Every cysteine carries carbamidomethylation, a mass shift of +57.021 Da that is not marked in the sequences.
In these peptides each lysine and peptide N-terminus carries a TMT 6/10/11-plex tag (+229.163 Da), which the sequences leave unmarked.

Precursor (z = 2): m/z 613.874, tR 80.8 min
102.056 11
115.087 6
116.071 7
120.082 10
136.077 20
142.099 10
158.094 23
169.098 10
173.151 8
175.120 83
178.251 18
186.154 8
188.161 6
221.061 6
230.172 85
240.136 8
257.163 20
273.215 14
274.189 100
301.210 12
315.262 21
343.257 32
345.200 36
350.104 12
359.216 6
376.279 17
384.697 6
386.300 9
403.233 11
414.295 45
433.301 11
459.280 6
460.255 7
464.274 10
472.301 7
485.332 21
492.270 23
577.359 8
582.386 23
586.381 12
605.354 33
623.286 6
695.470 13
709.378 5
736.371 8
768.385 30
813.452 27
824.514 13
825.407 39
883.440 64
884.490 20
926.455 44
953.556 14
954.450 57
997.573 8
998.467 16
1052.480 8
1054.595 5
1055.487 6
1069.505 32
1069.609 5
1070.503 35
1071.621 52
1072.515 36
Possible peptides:
  LAPAIEEVR [99%]
PTMs: only the fixed ones
Chemical formula: C52[13C]4H96N13[15N]O16
Backbone bonds with an ion: 7 of 8
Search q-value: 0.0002
Source protein: Stage IV sporulation protein A (Dhaf_3378, B8G2P6)
Order not fixed by the main ion series: P3-A4
Labelled peaks: 102.056 imm. E, 158.094 y1-NH3+, 175.120 y1+, 230.172 intact tag, 240.136 internal APA, 257.163 y2-NH3+, 274.189 y2+, 315.262 a1+, 343.257 b1+, 386.300 a2+, 403.233 y3+, 414.295 b2+, 582.386 b4+, 605.354 p-NH3++, 695.470 b5+, 813.452 y7+, 824.514 b6+, 884.490 y8+, 953.556 b7+

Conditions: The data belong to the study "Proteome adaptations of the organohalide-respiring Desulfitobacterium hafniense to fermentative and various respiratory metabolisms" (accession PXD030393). The specimen is from Desulfitobacterium hafniense DCB-2. Sample details: strain: DCB-2; material: cells; extract: OFF-Gel peptide fraction; fraction: 01. Proteolysis was carried out with trypsin. Run on Orbitrap Fusion Lumos, fragmented with HCD.